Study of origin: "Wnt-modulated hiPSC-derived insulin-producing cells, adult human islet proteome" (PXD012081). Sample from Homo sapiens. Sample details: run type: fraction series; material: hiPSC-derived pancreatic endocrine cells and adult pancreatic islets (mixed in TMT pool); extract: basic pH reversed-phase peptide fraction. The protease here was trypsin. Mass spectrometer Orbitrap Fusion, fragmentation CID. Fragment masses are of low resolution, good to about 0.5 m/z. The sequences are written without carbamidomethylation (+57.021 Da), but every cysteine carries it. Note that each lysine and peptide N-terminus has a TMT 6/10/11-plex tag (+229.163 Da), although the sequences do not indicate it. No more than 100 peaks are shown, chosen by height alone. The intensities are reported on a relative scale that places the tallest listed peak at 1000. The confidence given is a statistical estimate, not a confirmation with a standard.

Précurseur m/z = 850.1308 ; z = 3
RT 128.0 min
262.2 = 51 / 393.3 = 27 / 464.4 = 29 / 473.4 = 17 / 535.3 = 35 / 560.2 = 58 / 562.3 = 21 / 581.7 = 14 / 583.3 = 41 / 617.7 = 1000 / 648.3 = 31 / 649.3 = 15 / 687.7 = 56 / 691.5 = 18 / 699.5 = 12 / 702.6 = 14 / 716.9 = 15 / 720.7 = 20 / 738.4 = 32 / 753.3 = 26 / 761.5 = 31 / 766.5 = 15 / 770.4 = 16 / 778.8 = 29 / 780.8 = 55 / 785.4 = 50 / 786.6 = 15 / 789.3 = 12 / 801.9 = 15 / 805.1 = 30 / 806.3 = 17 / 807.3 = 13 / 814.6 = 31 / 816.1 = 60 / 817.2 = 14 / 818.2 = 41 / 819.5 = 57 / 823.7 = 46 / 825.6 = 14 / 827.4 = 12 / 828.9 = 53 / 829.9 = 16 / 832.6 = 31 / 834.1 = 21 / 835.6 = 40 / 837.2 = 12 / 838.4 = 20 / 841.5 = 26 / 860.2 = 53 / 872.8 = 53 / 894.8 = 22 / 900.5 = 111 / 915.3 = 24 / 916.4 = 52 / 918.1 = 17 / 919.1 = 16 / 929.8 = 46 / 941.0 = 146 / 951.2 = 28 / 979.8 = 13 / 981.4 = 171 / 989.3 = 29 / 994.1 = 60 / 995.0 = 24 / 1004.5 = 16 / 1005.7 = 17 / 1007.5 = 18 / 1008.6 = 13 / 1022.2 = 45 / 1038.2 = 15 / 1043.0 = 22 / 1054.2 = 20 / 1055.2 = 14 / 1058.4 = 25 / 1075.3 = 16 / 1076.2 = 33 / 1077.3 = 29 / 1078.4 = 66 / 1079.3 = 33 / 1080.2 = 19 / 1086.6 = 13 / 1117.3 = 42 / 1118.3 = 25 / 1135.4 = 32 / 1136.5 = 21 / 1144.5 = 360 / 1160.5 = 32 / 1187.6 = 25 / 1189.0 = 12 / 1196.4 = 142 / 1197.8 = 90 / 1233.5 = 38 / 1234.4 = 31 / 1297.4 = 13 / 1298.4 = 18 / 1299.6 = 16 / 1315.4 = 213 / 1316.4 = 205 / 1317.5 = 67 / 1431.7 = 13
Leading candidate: YAALLKDPTQALNEQGDSR
Posterior probability: 99%
Modifications: only the fixed ones
Mass error: +0.3 ppm
Backbone bonds with an ion: 10 of 18
Protein: WD repeat and FYVE domain-containing protein 3 (WDFY3, Q8IZQ1)
Residues the ladder does not order: K6-D7, P8-A11, L12-E14, Q15-D17
Annotation: 262.2 y2, 562.3 y5, 1315.4 y12, 951.2 y15++, 393.3 b1, 464.4 b2, 535.3 b3, 648.3 b4, 761.5 b5, 617.7 b7++, 816.1 b11++, 994.1 b14++, 1144.5 b17++, 1187.6 b18++, 900.5 y8-H2O, 649.3 b4 M+1, 1316.4 y12 M+1